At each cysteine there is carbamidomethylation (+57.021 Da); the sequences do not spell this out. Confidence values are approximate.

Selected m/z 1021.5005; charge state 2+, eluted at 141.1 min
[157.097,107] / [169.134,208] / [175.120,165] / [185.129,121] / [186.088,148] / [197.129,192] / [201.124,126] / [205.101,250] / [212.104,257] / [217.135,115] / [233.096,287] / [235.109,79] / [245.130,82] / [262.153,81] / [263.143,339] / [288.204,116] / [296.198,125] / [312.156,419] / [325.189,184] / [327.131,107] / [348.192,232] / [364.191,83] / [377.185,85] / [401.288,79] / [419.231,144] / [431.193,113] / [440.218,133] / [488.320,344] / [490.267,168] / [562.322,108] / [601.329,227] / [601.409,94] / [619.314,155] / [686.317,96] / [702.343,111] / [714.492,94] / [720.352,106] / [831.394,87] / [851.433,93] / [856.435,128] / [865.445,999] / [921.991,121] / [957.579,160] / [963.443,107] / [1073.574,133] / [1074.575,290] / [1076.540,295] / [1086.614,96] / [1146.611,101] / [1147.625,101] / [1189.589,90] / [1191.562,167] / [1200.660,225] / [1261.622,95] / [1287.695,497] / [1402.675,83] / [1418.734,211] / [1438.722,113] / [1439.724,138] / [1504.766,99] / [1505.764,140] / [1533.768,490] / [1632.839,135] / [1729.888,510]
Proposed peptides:
1) AIYAAETENIDPNLYTML (99%)
Modified residues: none; Formula: C91H140N20O31S; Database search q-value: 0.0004; Taxon: Nematostella vectensis; Order not shown by the fragments: A1-I2, E8-N9, P12-N13, L14-Y15, M17-L18
What each peak is:
185.129	b2
263.143	y2
348.192	b3
364.191	y3
419.231	b4
490.267	b5
619.314	b6
702.343	b7-18
720.352	b7
831.394	b8-18
851.433	y7
963.443	b9
1076.540	b10
1191.562	b11
1402.675	b13

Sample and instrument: Material from Nematostella vectensis was analysed. Digestion protease: trypsin. Peptides were fragmented with HCD and the spectra were recorded on Q Exactive.